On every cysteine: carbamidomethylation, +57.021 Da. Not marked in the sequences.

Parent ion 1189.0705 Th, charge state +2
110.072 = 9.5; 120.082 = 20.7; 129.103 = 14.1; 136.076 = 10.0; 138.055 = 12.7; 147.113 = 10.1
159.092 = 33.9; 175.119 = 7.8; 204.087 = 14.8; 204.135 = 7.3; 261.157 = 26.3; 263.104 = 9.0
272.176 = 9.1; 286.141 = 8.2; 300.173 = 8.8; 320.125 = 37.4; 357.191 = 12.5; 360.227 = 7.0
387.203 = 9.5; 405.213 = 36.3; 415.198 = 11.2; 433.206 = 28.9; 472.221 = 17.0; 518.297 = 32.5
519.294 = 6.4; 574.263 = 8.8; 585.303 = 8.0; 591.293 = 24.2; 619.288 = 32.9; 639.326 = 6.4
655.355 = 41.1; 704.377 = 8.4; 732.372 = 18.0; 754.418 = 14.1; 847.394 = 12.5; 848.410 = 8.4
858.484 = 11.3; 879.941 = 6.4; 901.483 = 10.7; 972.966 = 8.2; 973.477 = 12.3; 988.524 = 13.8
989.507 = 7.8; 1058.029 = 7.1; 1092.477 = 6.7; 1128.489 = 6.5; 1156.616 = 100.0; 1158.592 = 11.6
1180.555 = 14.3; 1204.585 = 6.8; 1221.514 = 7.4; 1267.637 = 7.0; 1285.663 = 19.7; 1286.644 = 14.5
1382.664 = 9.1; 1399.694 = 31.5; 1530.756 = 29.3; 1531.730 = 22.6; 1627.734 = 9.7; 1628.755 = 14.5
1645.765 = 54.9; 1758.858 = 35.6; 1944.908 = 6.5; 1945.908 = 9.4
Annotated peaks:
y1: 147.113
y2: 204.135
y3: 261.157
y4: 360.227
y6: 518.297
y7: 655.355
y8: 754.418
y9: 901.483
y10: 988.524
y12: 1156.616
y13: 1285.663
y14: 1399.694
y15: 1530.756
y16: 1645.765
y17: 1758.858
y17++: 879.941
y18: 1944.908
y18++: 972.966
y20++: 1058.029
b2: 263.104
b3: 320.125
b4: 433.206
b5: 619.288
b6: 732.372
b7: 847.394
b9: 1092.477
b10: 1221.514
y1-H2O: 129.103
y13-H2O: 1267.637
y14-NH3: 1382.664
y16-H2O: 1627.734
y16-NH3: 1628.755
b4-H2O: 415.198
a4: 405.213
a5: 591.293
a6: 704.377
precursor-NH3++: 1180.555
LW-CO internal: 272.176
DGL internal: 286.141
LW internal: 300.173
GLW internal: 357.191
DGLW internal: 472.221
PASFVH internal: 639.326
H immonium: 110.072
F immonium: 120.082
W immonium: 159.092
y18++ M+1: 973.477
y18 M+1: 1945.908
Proposed peptide: FDGLWIDMNEPASFVHGTVGGK
Confidence: 99%
Modified residues: none
Formula: C108H157N27O32S
Precursor error: +2.3 ppm
Explained intensity: 84%
Protein match: Sucrase-isomaltase, intestinal (si, A0AC58HWA7)
Protein's organism: Danio rerio
Measured neutral mass: 2376.126 Da

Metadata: Sample origin: Danio rerio. The digesting enzyme was trypsin. Fragmentation was carried out by HCD, with Q Exactive HF as the instrument.